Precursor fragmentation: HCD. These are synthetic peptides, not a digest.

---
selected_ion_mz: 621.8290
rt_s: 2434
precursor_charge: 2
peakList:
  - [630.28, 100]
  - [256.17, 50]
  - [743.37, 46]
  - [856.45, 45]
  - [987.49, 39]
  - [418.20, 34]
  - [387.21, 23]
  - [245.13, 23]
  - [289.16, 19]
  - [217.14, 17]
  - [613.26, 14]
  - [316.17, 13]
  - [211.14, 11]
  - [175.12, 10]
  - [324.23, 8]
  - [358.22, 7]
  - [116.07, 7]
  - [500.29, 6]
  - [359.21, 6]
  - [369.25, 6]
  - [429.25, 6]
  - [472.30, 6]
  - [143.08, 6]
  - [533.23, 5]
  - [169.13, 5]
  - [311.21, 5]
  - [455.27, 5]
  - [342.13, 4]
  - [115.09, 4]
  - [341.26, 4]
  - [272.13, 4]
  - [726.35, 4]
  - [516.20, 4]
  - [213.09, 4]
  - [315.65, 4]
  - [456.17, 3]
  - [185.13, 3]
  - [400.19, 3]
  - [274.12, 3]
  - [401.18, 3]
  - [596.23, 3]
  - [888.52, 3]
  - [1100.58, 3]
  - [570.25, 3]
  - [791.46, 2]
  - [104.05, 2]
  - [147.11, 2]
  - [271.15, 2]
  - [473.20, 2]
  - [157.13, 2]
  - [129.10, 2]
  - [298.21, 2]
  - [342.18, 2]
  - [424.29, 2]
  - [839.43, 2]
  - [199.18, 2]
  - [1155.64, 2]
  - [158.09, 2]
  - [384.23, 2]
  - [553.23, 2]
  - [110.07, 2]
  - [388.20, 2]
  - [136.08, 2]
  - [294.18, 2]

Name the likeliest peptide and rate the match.
AAIMLLPDENR
Certainty: 0.99

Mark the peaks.
104.05,M immonium
115.09,a2
143.08,b2
157.13,internal-AI-CO
158.09,y1-NH3
175.12,y1
185.13,internal-AI
211.14,internal-LP
213.09,internal-PD
217.14,internal-IM-CO
245.13,internal-IM
256.17,b3
272.13,y2-NH3
289.16,y2
315.65,y5 2+
316.17,internal-AIM
324.23,internal-LLP
342.13,internal-PDE
358.22,internal-IML
359.21,a4
387.21,b4
400.19,y3-H2O
401.18,y3-NH3
418.20,y3
429.25,internal-AIML
455.27,internal-MLLP
456.17,internal-PDEN
472.30,a5
500.29,b5
516.20,y4-NH3
533.23,y4
613.26,y5-NH3
630.28,y5
726.35,y6-NH3
743.37,y6
839.43,y7-NH3
856.45,y7
987.49,y8
1100.58,y9

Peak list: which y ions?
y1, y2, y3, y4, y5, y6, y7, y8 and y9.